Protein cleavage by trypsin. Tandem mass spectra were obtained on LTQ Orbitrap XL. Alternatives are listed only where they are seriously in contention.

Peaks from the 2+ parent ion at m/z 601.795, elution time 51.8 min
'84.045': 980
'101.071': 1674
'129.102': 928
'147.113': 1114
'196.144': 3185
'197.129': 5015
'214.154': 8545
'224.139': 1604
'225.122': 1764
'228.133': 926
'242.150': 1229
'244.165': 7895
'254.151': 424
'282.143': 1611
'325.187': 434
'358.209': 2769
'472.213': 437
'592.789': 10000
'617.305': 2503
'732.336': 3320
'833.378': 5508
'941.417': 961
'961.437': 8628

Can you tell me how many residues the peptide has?
Residue count: 11.

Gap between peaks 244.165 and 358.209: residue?
For a gap of 114.044, the match is asparagine (N), with residue mass 114.043.

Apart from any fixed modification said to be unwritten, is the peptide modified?
Yes, the peptide bears carbamidomethylation on C7.

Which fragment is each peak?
[(84.045, "immonium Q-NH3"), (101.071, "a1"), (129.102, "y1-H2O"), (147.113, "y1"), (214.154, "a2"), (224.139, "b2-H2O"), (225.122, "b2-NH3"), (242.150, "b2"), (244.165, "y2"), (282.143, "b3-NH3"), (358.209, "y3"), (472.213, "y9-H2O++"), (592.789, "p-H2O++"), (617.305, "y5"), (732.336, "y6"), (833.378, "y7"), (941.417, "b9-H2O"), (961.437, "y9")]

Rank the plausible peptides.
{"QLGATDC[Carbamidomethyl]VNPK": "99%"}

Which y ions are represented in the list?
y1, y2, y3, y5, y6, y7 and y9.

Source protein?
S-(hydroxymethyl)glutathione dehydrogenase (frmA, Q88MF5), residues 231 to 241.

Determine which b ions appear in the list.
b2.

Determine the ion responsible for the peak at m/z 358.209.
The peak at m/z 358.209 is assigned to y3, which represents the last 3 residues (NPK), charge 1+.